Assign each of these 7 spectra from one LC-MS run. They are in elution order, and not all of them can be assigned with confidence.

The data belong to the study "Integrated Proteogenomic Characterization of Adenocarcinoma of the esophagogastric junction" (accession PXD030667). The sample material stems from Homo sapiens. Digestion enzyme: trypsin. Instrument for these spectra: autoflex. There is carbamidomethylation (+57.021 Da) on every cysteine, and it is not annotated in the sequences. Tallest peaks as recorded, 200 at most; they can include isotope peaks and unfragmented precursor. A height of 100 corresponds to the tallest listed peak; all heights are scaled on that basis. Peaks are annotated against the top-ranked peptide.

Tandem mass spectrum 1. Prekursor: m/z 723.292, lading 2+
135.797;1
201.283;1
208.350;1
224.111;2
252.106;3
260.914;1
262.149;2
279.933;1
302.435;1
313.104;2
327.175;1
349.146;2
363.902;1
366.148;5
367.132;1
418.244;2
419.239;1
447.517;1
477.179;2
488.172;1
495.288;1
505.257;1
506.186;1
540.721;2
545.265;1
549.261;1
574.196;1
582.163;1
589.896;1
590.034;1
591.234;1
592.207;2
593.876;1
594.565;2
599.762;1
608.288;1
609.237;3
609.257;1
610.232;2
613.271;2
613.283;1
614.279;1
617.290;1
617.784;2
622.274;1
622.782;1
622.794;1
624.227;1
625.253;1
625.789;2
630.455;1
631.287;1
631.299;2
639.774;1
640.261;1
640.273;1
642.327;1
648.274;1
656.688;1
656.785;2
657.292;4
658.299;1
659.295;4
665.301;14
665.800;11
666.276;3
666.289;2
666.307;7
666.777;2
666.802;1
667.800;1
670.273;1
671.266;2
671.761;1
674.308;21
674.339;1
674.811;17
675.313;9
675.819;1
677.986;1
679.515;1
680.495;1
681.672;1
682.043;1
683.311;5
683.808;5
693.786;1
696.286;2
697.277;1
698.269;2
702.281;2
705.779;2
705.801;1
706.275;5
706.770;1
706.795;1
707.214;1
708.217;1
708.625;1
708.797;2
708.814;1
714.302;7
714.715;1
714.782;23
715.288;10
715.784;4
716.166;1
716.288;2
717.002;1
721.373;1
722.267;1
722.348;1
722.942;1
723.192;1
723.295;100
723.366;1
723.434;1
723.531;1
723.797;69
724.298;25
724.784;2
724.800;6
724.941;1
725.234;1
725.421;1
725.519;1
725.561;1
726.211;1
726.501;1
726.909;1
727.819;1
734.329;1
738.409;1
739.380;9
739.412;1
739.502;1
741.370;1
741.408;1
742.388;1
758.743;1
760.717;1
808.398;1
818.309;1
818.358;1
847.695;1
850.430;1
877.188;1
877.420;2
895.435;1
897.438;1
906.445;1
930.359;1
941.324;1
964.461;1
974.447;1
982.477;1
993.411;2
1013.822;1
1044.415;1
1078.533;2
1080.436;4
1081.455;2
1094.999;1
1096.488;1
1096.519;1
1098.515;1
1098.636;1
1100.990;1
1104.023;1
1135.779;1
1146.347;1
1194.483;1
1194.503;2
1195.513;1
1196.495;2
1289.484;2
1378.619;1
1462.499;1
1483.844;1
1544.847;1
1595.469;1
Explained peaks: 224.11 (a2), 252.11 (b2), 262.15 (y2), 366.15 (b3), 418.24 (y4), 540.72 (y10^2), 609.24 (b6-H3PO4), 617.29 (y12-H3PO4^2), 642.33 (y6), 666.28 (y12^2), 666.78 (y12^2 13C), 674.31 (precursor-H3PO4^2), 674.81 (precursor-H3PO4^2 13C), 675.31 (precursor-H3PO4^2 13C2), 675.82 (precursor-H3PO4^2 13C3), 706.28 (b7-H3PO4), 707.21 (b6), 714.30 (precursor-H2O^2), 714.78 (precursor-NH3^2), 715.29 (precursor-NH3^2 13C), 715.78 (precursor-NH3^2 13C2), 716.29 (precursor-NH3^2 13C3), 721.37 (y7-H2O), 723.30 (precursor^2), 739.38 (y7), 808.40 (y8-H3PO4), 895.44 (y9-H3PO4), 930.36 (b9-H3PO4), 941.32 (b8), 982.48 (y10-H3PO4), 993.41 (y9), 1080.44 (y10), 1096.52 (y11-H3PO4), 1194.48 (y11)
Proposed sequence: NHNSSS[Phospho]PHSGVSR (0.95) or NHNSS[Phospho]SPHSGVSR (0.05)
Same sequence; the site is what is uncertain.
Calculated monoisotopic mass: 1444.5845 Da
Explained intensity: 48%
Source protein: Mitogen-activated protein kinase kinase kinase 3 (MAP3K3, Q99759)

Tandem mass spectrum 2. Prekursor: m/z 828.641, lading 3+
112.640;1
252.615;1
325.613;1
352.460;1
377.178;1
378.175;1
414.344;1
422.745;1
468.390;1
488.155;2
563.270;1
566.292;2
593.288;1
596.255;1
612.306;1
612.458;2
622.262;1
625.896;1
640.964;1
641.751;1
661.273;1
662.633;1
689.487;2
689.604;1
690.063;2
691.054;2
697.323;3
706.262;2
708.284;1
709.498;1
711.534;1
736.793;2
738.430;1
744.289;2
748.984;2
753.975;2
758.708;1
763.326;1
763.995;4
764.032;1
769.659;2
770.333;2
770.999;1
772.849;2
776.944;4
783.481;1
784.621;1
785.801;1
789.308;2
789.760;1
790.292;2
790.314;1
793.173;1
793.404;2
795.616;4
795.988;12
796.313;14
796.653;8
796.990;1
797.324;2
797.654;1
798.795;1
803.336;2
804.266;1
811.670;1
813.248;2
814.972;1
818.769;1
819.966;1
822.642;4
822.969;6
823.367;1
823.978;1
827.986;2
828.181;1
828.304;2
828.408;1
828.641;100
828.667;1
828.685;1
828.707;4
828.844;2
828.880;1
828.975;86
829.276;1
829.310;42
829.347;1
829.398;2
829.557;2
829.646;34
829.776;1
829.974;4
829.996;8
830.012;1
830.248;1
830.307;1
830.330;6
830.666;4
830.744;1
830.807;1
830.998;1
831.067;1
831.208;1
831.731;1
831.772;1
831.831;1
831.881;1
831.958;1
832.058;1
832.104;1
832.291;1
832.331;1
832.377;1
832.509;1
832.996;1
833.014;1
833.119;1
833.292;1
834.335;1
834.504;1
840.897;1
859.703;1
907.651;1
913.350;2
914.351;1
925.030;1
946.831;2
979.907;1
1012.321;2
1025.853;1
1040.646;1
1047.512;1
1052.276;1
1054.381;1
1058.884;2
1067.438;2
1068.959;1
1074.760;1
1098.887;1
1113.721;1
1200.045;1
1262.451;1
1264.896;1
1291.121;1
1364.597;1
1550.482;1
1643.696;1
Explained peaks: 377.18 (y3), 706.26 (y12^2), 708.28 (y6), 736.79 (b15^2), 789.76 (y13^2), 795.62 (y22^3), 795.99 (precursor-H3PO4^3), 796.31 (b16-H2O^2), 822.64 (precursor-H2O^3), 828.64 (precursor^3), 1012.32 (y8), 1054.38 (b20^2)
Proposed sequence: VGPGNHGTEGS[Phospho]GGERHS[Phospho]DTDSDR (0.45) or VGPGNHGT[Phospho]EGSGGERHS[Phospho]DTDSDR (0.10) or none of these (0.45)
Same sequence; the site is what is uncertain.

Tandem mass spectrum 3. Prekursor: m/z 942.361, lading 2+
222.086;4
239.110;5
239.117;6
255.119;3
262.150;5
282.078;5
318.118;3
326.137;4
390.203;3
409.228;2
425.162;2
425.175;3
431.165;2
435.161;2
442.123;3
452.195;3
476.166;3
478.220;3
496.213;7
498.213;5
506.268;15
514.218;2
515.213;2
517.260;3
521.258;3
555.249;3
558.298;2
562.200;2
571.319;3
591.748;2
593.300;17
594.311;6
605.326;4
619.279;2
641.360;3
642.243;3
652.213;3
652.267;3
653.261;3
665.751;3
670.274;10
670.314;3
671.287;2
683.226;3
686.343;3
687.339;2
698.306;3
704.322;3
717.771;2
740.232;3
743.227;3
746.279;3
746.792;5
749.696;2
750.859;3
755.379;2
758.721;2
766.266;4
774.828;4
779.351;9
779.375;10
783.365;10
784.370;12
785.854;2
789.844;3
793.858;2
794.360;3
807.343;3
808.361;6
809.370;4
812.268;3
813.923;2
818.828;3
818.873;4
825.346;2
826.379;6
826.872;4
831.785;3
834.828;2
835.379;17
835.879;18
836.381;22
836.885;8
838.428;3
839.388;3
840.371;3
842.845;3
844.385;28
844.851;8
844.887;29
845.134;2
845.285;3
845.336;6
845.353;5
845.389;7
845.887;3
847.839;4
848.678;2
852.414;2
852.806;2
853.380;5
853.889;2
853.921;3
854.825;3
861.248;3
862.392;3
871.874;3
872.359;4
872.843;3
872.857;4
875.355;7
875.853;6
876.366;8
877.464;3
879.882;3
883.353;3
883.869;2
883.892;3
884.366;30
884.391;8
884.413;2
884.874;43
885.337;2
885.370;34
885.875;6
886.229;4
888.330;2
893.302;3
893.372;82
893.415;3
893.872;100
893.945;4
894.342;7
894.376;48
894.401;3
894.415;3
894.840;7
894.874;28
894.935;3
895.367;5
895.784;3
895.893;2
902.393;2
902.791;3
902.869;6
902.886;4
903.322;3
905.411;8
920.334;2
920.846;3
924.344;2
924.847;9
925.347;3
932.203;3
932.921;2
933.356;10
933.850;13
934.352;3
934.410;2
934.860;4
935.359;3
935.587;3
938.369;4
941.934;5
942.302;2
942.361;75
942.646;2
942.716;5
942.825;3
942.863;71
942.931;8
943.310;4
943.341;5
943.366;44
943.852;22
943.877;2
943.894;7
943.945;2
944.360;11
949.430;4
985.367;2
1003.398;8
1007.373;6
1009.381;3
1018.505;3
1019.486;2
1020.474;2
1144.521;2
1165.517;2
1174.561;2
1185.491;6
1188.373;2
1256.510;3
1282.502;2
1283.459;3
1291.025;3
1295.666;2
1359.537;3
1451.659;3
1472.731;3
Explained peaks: 239.12 (b2), 262.15 (y2), 409.23 (y3), 496.21 (b5-H2O), 506.27 (y4), 593.30 (y5), 642.24 (y11^2), 670.27 (b7-H3PO4), 704.32 (y6-H2O), 779.38 (y7), 783.37 (b8-H3PO4), 840.37 (b9-H3PO4), 842.85 (y16-H3PO4^2), 893.37 (precursor-H3PO4^2), 893.87 (precursor-H3PO4^2 13C), 894.38 (precursor-H3PO4^2 13C2), 905.41 (y9-H3PO4), 933.36 (precursor-H2O^2), 933.85 (precursor-NH3^2), 934.35 (precursor-NH3^2 13C), 934.86 (precursor-NH3^2 13C2), 935.36 (precursor-NH3^2 13C3), 938.37 (b9), 985.37 (y9-H2O), 1003.40 (y9), 1007.37 (b10-H3PO4), 1018.51 (y10-H3PO4), 1185.49 (y11-H3PO4), 1283.46 (y11), 1359.54 (y13-H3PO4)
Proposed sequence: THSTSSS[Phospho]LGS[Phospho]GESPFSR (0.75) or THS[Phospho]TSSSLGS[Phospho]GESPFSR (0.10)
Same sequence; the site is what is uncertain.
Source protein: Protein NDRG3 (NDRG3, Q9UGV2)

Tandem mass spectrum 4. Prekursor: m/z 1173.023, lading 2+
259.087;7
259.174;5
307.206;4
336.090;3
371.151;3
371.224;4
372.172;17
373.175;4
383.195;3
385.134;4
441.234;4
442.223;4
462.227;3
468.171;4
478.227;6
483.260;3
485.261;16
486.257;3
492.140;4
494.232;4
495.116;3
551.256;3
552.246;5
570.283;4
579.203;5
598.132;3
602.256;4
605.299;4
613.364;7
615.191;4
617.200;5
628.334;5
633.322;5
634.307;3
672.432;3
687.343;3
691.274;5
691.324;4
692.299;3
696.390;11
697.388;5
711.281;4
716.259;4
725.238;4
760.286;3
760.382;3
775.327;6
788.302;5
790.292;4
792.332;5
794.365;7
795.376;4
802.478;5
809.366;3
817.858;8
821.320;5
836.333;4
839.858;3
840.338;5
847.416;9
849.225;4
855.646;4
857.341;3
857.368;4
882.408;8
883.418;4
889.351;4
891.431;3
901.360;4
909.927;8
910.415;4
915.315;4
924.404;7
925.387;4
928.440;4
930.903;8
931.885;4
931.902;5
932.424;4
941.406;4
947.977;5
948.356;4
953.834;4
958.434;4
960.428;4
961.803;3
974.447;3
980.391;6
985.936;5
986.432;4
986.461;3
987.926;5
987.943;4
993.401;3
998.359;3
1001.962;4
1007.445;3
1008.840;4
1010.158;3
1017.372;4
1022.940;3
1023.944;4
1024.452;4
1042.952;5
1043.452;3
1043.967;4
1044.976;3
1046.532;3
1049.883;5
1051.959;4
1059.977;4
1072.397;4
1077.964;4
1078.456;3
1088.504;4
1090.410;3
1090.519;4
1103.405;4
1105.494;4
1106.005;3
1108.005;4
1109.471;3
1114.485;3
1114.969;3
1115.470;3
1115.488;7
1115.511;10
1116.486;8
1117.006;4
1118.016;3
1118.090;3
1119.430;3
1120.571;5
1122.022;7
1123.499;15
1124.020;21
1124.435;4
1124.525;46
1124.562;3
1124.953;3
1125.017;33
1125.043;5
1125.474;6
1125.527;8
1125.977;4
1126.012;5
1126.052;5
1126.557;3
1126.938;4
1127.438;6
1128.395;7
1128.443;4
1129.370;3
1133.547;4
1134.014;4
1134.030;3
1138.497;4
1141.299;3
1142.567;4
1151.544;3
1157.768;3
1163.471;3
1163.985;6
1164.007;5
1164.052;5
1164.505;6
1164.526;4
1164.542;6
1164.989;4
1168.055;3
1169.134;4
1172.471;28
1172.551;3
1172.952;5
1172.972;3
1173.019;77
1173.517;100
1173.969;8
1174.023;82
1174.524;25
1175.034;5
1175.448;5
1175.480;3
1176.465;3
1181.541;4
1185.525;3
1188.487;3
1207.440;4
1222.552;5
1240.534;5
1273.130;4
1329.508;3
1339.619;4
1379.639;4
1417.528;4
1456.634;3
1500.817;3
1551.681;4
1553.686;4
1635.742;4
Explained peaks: 372.17 (b3), 373.18 (b3 13C), 485.26 (b4), 552.25 (internal EIKT[Phospho]), 613.36 (b5), 696.39 (b6-H3PO4), 697.39 (b6-H3PO4 13C), 760.38 (y7), 794.37 (b6), 817.86 (y15-H3PO4^2), 847.42 (y8), 857.37 (b14^2), 891.43 (b7), 930.90 (y16^2), 941.41 (b16-H2O^2), 958.43 (y9-H2O), 1042.95 (y18-H2O^2), 1043.45 (y18-H2O^2 13C), 1051.96 (y18^2), 1105.49 (y10), 1116.49 (y19^2), 1124.02 (precursor-H3PO4^2), 1124.53 (precursor-H3PO4^2 13C), 1125.02 (precursor-H3PO4^2 13C2), 1125.53 (precursor-H3PO4^2 13C3), 1142.57 (b10-H3PO4), 1164.01 (precursor-H2O^2), 1164.51 (precursor-H2O^2 13C), 1164.53 (precursor-NH3^2), 1173.02 (precursor^2), 1173.52 (precursor^2 13C), 1174.02 (precursor^2 13C2), 1174.52 (precursor^2 13C3), 1222.55 (b10-H2O), 1240.53 (b10), 1339.62 (y12), 1551.68 (y14)
Proposed sequence: IEEIKT[Phospho]PDSFEESQGEEIGK (0.99)
Calculated monoisotopic mass: 2344.0359 Da
Explained intensity: 44%
Source protein: F-actin-uncapping protein LRRC16A (CARMIL1, Q5VZK9)

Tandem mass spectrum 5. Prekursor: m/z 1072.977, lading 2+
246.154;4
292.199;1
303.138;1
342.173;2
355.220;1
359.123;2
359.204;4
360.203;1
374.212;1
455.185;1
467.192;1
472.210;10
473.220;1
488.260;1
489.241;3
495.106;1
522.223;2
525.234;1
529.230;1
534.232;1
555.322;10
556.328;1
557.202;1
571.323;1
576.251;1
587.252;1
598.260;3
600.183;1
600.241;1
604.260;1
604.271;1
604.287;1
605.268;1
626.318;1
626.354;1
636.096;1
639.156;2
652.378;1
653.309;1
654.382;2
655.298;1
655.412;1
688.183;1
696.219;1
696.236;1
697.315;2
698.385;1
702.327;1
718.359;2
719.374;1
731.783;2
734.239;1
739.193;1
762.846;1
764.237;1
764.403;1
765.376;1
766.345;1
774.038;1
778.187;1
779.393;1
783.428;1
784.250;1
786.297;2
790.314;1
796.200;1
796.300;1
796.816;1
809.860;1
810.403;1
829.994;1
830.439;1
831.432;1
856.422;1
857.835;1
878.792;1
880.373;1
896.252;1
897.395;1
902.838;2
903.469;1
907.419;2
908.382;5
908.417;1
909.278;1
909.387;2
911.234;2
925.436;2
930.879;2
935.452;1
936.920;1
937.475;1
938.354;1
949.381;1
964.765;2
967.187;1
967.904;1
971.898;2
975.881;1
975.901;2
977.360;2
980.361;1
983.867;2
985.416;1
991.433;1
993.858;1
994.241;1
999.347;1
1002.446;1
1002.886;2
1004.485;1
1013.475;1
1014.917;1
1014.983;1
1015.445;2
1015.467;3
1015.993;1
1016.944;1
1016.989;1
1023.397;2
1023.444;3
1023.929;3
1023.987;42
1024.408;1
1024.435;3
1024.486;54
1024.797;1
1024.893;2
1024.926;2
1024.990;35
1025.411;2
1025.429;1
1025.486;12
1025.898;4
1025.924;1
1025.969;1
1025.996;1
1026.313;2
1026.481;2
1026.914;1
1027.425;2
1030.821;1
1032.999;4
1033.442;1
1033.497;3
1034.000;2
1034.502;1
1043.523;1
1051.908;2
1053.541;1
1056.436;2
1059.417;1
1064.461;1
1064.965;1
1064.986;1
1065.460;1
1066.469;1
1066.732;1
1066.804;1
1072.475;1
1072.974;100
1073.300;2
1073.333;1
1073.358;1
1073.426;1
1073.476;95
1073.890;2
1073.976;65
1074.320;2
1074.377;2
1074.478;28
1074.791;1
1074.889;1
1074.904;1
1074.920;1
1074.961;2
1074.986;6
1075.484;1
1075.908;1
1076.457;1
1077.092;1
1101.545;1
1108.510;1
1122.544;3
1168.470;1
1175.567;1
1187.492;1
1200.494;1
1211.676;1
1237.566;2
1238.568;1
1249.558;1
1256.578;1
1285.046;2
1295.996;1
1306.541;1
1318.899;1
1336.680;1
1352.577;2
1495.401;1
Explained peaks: 246.15 (y2), 455.19 (b4-NH3), 472.21 (b4), 489.24 (y4), 529.23 (b5), 587.25 (y5-NH3), 598.26 (b6-H3PO4), 604.27 (y5), 696.24 (b6), 697.32 (b7-H3PO4), 762.85 (b13-NH3^2), 810.40 (b8-H3PO4), 830.44 (y7), 908.38 (b8), 909.39 (b8 13C), 925.44 (b9-H3PO4), 936.92 (b17-H3PO4^2), 1023.40 (b9), 1023.99 (precursor-H3PO4^2), 1024.49 (precursor-H3PO4^2 13C), 1064.46 (precursor-NH3^2), 1064.97 (precursor-NH3^2 13C), 1065.46 (precursor-NH3^2 13C2), 1072.97 (precursor^2), 1122.54 (y9), 1168.47 (b10-H2O), 1237.57 (y10), 1238.57 (y10 13C)
Proposed sequence: RAEDGS[Phospho]VIDYELIDQDAR (0.99)
Calculated monoisotopic mass: 2143.9423 Da
Explained intensity: 34%
Source protein: Annexin A2 (ANXA2, P07355)

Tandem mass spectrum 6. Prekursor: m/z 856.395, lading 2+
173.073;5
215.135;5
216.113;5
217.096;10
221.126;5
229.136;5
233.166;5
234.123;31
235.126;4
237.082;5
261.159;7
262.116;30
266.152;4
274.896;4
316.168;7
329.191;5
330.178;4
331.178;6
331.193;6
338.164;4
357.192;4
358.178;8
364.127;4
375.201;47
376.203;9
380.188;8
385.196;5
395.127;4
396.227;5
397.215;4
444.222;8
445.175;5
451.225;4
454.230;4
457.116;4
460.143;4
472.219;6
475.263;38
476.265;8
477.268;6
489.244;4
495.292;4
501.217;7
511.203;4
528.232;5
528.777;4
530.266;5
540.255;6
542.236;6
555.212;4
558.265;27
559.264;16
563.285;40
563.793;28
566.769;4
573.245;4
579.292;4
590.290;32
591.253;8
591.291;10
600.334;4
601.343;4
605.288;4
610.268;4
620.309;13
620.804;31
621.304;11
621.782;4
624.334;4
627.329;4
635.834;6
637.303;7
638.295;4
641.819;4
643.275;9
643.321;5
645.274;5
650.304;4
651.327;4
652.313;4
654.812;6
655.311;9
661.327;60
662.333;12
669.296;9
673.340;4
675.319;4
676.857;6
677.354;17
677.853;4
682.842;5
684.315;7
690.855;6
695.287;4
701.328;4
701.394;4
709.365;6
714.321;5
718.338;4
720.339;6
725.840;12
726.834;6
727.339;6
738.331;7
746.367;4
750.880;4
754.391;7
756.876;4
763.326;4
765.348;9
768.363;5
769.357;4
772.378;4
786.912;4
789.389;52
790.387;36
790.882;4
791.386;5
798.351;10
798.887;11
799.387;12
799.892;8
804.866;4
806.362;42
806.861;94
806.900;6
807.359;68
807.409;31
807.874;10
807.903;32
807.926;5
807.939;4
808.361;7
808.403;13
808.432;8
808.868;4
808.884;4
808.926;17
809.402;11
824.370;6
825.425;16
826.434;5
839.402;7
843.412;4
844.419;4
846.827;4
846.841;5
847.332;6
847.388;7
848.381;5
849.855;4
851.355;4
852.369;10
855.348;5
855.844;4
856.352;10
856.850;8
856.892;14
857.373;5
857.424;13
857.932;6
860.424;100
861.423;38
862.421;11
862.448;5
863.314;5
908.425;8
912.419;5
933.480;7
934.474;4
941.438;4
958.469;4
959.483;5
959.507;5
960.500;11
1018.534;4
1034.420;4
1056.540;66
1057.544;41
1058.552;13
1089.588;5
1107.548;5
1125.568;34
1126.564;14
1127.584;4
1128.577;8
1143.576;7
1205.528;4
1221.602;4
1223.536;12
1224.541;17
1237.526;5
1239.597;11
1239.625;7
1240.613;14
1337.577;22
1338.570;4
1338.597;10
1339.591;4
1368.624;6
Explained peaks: 233.17 (internal FI-CO), 234.12 (a2), 235.13 (a2 13C), 261.16 (internal FI), 262.12 (b2), 357.19 (b3-H2O), 358.18 (b3-NH3), 364.13 (internal S[Phospho]PV), 375.20 (b3), 376.20 (b3 13C), 472.22 (b4-NH3), 475.26 (y4), 476.27 (y4 13C), 489.24 (b4), 528.78 (y10^2), 558.27 (b5-H3PO4), 559.26 (b5-H3PO4 13C), 563.29 (y11-H3PO4^2), 590.29 (y5), 591.29 (y5 13C), 620.31 (y12-H3PO4^2), 643.32 (y6-H2O), 655.31 (b6-H3PO4), 661.33 (y6), 662.33 (y6 13C), 669.30 (y12^2), 676.86 (y13-H3PO4^2), 725.84 (y13^2), 754.39 (b7-H3PO4), 789.39 (y7), 790.39 (y7 13C), 791.39 (y7 13C2), 799.39 (y14^2), 799.89 (y14^2 13C), 807.41 (precursor-H3PO4^2), 807.90 (precursor-H3PO4^2 13C), 824.37 (a7), 825.43 (b8-H3PO4), 826.43 (b8-H3PO4 13C), 843.41 (y8-NH3), 844.42 (y8-NH3 13C), 847.39 (precursor-H2O^2), 852.37 (b7), 860.42 (y8), 861.42 (y8 13C), 862.42 (y8 13C2), 959.48 (y9), 1034.42 (b9-NH3), 1056.54 (y10), 1057.54 (y10 13C), 1058.55 (y10 13C2), 1125.57 (y11-H3PO4), 1126.56 (y11-H3PO4 13C), 1205.53 (y11-H2O), 1223.54 (y11), 1224.54 (y11 13C), 1237.53 (b11), 1239.63 (y12-H3PO4), 1337.58 (y12), 1338.57 (y12 13C)
Proposed sequence: NFINS[Phospho]PVAQADWAAK (0.99)
Calculated monoisotopic mass: 1710.7767 Da
Explained intensity: 51%
Source protein: Myosin-11 (MYH11, P35749)

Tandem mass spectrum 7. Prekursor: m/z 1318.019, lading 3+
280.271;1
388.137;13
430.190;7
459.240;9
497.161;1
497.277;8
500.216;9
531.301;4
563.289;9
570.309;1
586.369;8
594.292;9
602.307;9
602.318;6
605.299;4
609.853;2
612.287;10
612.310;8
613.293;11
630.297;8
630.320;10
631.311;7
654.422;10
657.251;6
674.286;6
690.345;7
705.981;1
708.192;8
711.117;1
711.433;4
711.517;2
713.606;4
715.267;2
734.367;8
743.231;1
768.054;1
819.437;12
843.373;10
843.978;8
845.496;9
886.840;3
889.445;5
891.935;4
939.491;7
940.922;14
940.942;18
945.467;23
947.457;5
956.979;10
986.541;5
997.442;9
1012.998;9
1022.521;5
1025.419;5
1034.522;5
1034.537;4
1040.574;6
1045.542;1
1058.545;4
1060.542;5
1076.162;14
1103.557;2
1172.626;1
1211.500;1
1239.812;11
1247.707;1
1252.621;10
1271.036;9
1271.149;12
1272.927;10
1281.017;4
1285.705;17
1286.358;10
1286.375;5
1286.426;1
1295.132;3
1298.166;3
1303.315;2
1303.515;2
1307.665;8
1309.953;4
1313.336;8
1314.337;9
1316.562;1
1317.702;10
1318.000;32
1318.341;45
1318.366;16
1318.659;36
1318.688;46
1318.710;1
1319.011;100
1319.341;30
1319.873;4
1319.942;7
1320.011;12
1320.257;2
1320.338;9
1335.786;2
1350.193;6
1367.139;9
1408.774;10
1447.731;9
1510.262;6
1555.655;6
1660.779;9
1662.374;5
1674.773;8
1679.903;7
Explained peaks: 430.19 (b5), 602.31 (a7), 612.29 (b7-H2O), 630.32 (b7), 654.42 (y6), 939.49 (y18-NH3^2), 945.47 (b10), 1034.52 (y9), 1058.55 (b11), 1060.54 (y20^2), 1298.17 (y25^2), 1318.00 (precursor^3), 1318.34 (precursor^3 13C), 1447.73 (y28^2)
Proposed sequence: SPASSSLPAFLPTTHSPPGPQQPPASLPGLT[Phospho]AQPLLSPK (0.40) or SPASSSLPAFLPTTHS[Phospho]PPGPQQPPASLPGLTAQPLLSPK (0.10) or none of these (0.50)
Same sequence; the site is what is uncertain.